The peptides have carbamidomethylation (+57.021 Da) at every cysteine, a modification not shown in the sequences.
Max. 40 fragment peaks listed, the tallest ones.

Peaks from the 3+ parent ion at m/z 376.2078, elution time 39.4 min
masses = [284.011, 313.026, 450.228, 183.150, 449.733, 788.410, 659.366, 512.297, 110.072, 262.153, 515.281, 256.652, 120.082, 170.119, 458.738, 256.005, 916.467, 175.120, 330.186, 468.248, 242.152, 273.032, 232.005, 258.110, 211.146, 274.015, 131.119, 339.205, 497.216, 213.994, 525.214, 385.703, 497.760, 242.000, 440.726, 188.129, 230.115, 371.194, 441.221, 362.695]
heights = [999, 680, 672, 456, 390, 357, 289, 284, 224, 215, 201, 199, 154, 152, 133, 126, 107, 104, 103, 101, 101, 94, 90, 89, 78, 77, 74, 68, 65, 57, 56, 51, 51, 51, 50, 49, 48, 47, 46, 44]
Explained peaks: 110.072: imm. H, 120.082: imm. F, 175.120: y1+, 183.150: a2+, 211.146: b2+, 230.115: internal QE-CO, 242.152: internal IQ, 256.652: y4++, 258.110: internal QE, 262.153: y2+, 330.186: y5++, 339.205: b3+, 371.194: internal IQE, 385.703: y6-H2O++, 449.733: y7-H2O++, 450.228: y7-NH3++, 458.738: y7++, 468.248: b4+, 512.297: y4+, 515.281: y8++, 659.366: y5+, 788.410: y6+, 916.467: y7+
Peptide candidates: {"PIQEFHLSR": 0.99}
Modifications: none
Chemical formula: C51H79N15O14
Monoisotopic mass: 1125.5931 Da
Mass error: +7.5 ppm
Matched intensity: 62%
Bond coverage: 7 of 8
Organism: Homo sapiens
Order taken from the database: H6-L7

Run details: Sample from Homo sapiens. Fragment ions were generated by HCD.